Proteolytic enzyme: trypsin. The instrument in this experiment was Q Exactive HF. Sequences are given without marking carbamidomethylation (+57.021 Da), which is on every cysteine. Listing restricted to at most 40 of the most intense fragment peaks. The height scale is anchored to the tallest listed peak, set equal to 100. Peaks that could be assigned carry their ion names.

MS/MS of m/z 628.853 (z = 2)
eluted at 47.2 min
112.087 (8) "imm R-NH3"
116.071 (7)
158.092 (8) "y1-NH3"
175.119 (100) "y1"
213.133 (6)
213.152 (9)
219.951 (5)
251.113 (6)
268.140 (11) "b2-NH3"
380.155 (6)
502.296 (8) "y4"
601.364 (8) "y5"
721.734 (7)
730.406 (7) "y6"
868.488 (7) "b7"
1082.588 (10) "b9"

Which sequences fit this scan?
QRELEVLVDR (near certain, 99%)